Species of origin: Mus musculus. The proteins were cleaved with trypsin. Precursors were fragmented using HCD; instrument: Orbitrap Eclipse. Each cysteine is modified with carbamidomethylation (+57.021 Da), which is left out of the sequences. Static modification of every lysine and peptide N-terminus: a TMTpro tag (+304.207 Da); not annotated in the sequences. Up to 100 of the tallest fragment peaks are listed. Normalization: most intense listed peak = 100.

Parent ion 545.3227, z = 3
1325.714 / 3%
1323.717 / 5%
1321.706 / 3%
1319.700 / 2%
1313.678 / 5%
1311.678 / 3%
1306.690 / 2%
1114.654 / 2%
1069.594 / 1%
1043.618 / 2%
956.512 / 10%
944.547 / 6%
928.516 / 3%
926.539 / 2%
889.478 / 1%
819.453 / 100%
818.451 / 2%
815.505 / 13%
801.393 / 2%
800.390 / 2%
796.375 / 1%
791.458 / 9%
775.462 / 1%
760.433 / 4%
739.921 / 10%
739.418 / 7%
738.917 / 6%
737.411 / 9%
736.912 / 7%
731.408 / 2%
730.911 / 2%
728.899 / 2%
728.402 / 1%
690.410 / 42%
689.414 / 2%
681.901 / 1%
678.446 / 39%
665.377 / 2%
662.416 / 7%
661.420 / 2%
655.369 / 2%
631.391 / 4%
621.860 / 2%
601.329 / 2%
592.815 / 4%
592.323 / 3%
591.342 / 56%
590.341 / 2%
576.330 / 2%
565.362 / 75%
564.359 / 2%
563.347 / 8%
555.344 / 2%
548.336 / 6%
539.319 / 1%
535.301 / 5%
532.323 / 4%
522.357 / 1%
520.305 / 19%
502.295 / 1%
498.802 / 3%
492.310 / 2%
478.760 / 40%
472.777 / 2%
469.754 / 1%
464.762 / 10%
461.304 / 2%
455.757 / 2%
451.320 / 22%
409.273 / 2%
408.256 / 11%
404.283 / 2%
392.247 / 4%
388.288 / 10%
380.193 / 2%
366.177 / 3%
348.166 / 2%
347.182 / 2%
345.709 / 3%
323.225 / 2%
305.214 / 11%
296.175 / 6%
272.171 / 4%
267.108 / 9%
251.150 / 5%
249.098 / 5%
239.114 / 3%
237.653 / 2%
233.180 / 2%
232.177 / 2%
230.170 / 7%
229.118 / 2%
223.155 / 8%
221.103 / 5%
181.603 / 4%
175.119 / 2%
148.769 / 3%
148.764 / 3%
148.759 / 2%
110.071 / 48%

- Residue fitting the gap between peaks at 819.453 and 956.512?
  Gap 137.059: histidine (H), residue mass 137.059.

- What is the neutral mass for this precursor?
  Neutral mass: 1632.946 Da; formula: (m/z − 1.00728) × 3.

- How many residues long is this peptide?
  Peptide length = 9 residues.

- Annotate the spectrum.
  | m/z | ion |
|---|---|
| 451.320 | y1 |
| 565.362 | y2 |
| 678.446 | y3 |
| 815.505 | y4 |
| 408.256 | y4^2 |
| 944.547 | y5 |
| 472.777 | y5^2 |
| 1043.618 | y6 |
| 1114.654 | y7 |
| 621.860 | y8^2 |
| 392.247 | b1 |
| 520.305 | b2 |
| 591.342 | b3 |
| 690.410 | b4 |
| 819.453 | b5 |
| 956.512 | b6 |
| 478.760 | b6^2 |
| 1069.594 | b7 |
| 535.301 | b7^2 |
| 592.323 | b8^2 |
| 548.336 | y2-NH3 |
| 661.420 | y3-NH3 |
| 926.539 | y5-H2O |
| 502.295 | b2-H2O |
| 469.754 | b6-H2O^2 |
| 492.310 | a2 |
| 563.347 | a3 |
| 662.416 | a4 |
| 791.458 | a5 |
| 928.516 | a6 |
| 539.319 | precursor-H2O^3 |
| 223.155 | internal-HI-CO |
| 229.118 | internal-VE |
| 239.114 | internal-EH-CO |
| 249.098 | internal-EH-H2O |
| 251.150 | internal-HI |
| 267.108 | internal-EH |
| 348.166 | internal-VEH-H2O |
| 366.177 | internal-VEH |
| 380.193 | internal-EHI |
| 110.071 | Imm-H |
| 305.214 | cleaved tag |

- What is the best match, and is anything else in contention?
  SQAVEHINK
Match confidence: very strong
Alternative assignments: none close

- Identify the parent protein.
  Alpha-enolase (Eno1, P17182), residues 63 to 71 (other genes whose proteins hold it: 1).

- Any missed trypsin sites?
  Missed cleavages: none.

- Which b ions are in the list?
  b1, b2, b3, b4, b5, b6, b7 and b8.

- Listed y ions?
  y1, y2, y3, y4, y5, y6, y7 and y8.